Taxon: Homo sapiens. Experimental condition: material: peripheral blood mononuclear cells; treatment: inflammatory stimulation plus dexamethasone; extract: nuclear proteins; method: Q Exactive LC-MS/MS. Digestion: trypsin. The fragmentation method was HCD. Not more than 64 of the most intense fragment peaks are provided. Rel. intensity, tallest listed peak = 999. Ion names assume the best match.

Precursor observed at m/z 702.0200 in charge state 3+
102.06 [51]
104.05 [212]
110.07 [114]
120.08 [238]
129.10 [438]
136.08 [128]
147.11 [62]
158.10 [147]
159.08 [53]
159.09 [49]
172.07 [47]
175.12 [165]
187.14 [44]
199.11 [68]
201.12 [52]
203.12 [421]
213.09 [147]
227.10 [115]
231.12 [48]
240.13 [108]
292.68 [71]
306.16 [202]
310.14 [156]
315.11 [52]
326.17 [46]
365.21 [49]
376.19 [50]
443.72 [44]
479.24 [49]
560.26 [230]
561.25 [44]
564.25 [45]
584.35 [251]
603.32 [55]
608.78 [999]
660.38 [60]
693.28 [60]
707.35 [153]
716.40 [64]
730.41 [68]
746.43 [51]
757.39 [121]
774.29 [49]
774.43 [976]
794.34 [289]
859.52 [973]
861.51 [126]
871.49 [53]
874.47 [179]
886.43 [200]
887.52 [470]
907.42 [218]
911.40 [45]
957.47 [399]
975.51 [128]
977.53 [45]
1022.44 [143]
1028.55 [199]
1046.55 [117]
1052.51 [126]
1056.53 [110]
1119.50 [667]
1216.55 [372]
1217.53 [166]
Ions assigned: y_1 +R = 175.12, y_2 +M = 306.16, y_4 +EE = 564.25, y_5 +E = 693.28, y_6 +T = 794.34, y_7 +I = 907.42, y_8 +D = 1022.44, y_9 +P = 1119.50, y_9++ = 560.26, y_10 +P = 1216.55, y_10++ = 608.78, b_6 = 660.38, b_7 +N = 774.43, b_8 +L = 887.52, a_7 = 746.43, a_8 = 859.52, internal-GN = 172.07, internal-PD = 213.09, internal-PPD = 310.14, internal-PDI = 326.17, imm. E = 102.06, imm. M = 104.05, imm. F = 120.08
Assignment: SRLFVGNLPPDITEEEMR picked at isotope +1
Match probability: 90%
Molecular formula: C91H147N25O30S
Protein: Non-POU domain-containing octamer-binding protein (NONO, Q15233)
Location: 74-91
Taxon: Homo sapiens
Precursor neutral mass: 2103.038 Da (M+1 peak)